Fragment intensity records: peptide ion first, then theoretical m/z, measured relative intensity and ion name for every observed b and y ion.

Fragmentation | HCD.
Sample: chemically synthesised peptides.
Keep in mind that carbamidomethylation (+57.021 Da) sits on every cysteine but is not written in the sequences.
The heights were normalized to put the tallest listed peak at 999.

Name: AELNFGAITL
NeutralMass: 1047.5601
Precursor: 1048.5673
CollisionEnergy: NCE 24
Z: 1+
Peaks
201.087 [10] "b2+"
233.150 [20] "y2+"
314.171 [20] "b3+"
428.214 [70] "b4+"
474.292 [20] "y5+"
575.282 [260] "b5+"
621.361 [190] "y6+"
632.304 [110] "b6+"
703.341 [669] "b7+"
735.404 [90] "y7+"
816.425 [999] "b8+"
848.488 [80] "y8+"
917.473 [410] "b9+"

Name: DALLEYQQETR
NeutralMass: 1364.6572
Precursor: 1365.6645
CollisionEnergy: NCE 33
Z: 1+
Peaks
175.119 [370] "y1+"
187.071 [80] "b2+"
276.167 [519] "y2+"
300.155 [490] "b3+"
405.209 [70] "y3+"
413.239 [280] "b4+"
533.268 [90] "y4+"
542.282 [300] "b5+"
661.326 [70] "y5+"
705.345 [100] "b6+"
824.390 [539] "y6+"
833.404 [40] "b7+"
953.432 [60] "y7+"
961.463 [40] "b8+"
1066.516 [50] "y8+"
1090.505 [20] "b9+"
1179.600 [30] "y9+"
1250.638 [999] "y10+"

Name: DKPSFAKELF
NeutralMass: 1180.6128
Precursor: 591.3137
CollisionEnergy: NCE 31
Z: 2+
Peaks
166.086 [172] "y1+"
244.129 [425] "b2+"
279.170 [138] "y2+"
341.182 [23] "b3+"
387.711 [34] "b7++"
452.232 [92] "b8++"
469.753 [712] "y8++"
508.774 [126] "b9++"
533.800 [115] "y9++"
536.308 [161] "y4+"
607.345 [138] "y5+"
646.320 [57] "b6+"
754.413 [138] "y6+"
774.414 [207] "b7+"
841.445 [195] "y7+"
903.457 [69] "b8+"
938.498 [999] "y8+"
1016.541 [57] "b9+"

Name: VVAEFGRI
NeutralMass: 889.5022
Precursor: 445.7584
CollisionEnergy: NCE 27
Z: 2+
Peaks
199.144 [250] "b2+"
270.181 [30] "b3+"
345.224 [30] "y3+"
492.293 [160] "y4+"
621.336 [140] "y5+"
692.373 [999] "y6+"
791.441 [100] "y7+"

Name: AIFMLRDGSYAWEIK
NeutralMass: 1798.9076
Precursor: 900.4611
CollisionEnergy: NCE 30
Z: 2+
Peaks
147.113 [692] "y1+"
185.128 [154] "b2+"
260.197 [922] "y2+"
332.197 [154] "b3+"
389.239 [307] "y3+"
575.319 [230] "y4+"
576.321 [77] "b5+"
613.305 [77] "b11++"
706.345 [77] "b12++"
732.423 [77] "b6+"
770.866 [77] "b13++"
808.401 [154] "y13++"
809.419 [77] "y6+"
847.449 [230] "b7+"
953.473 [77] "y8+"
991.503 [154] "b9+"
1154.566 [230] "b10+"
1225.603 [999] "b11+"
1411.683 [461] "b12+"
1540.725 [768] "b13+"
1653.809 [230] "b14+"

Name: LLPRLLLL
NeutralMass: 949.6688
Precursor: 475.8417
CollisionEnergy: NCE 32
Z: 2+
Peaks
132.102 [110] "y1+"
227.175 [100] "b2+"
240.668 [20] "b4++"
245.186 [40] "y2+"
297.210 [20] "b5++"
362.758 [20] "y6++"
480.329 [120] "b4+"
593.413 [180] "b5+"
627.455 [20] "y5+"
706.497 [140] "b6+"
724.508 [999] "y6+"
819.581 [70] "b7+"
837.592 [20] "y7+"

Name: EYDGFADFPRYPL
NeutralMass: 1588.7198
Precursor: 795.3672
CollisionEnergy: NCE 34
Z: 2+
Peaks
132.102 [30] "y1+"
229.155 [330] "y2+"
293.113 [60] "b2+"
392.218 [40] "y3+"
408.140 [20] "b3+"
465.162 [30] "b4+"
548.319 [90] "y4+"
612.230 [20] "b5+"
645.372 [719] "y5+"
792.440 [999] "y6+"
907.467 [410] "y7+"
978.504 [659] "y8+"
1125.573 [120] "y9+"
1182.594 [270] "y10+"
1198.516 [40] "b10+"
1297.621 [270] "y11+"
1361.580 [20] "b11+"